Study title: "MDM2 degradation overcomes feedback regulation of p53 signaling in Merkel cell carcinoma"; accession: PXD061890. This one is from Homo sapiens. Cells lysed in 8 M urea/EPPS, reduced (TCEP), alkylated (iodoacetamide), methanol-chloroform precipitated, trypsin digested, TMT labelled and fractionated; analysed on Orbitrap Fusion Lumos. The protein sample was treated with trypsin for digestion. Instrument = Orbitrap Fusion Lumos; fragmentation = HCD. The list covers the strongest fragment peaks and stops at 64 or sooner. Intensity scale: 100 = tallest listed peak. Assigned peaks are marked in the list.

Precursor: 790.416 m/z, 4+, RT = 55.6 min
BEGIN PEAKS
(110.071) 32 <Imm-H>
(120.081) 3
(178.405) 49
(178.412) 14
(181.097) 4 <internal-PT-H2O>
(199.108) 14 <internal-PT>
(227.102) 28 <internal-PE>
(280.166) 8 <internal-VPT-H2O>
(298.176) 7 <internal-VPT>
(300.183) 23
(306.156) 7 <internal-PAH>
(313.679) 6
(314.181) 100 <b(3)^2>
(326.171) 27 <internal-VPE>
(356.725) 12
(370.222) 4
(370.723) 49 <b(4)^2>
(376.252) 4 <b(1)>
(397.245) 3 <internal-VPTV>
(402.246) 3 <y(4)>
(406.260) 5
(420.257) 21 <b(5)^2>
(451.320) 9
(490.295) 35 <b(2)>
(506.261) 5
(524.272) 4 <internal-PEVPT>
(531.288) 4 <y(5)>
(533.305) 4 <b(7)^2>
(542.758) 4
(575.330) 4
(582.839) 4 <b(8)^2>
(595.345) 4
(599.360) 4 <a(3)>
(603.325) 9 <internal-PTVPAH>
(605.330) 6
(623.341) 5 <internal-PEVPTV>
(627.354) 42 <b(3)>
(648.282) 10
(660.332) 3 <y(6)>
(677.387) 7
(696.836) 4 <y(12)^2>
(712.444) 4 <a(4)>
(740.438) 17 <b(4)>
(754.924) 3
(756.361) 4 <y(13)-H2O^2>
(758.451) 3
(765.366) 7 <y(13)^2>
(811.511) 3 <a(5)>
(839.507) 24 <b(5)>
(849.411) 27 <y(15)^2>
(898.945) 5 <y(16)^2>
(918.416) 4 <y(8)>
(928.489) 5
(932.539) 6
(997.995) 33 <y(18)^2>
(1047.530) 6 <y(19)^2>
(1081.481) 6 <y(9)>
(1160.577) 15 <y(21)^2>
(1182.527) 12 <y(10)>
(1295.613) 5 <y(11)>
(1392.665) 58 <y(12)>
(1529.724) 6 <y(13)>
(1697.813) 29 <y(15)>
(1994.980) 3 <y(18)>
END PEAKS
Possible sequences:
1. [TMTpro]-ANHLVPEVPTVPAHPLTYEEEEVAGR | high
PTMs: a TMTpro tag on the N-terminus
Molecular formula: C135[13C]7H221N35[15N]2O44
Monoisotopic mass: 3157.6369 Da
Bonds covered: 18 of 25
Taxon: Homo sapiens
Order taken from the database: P6-E7, P9-T10, P12-A13, V23-R26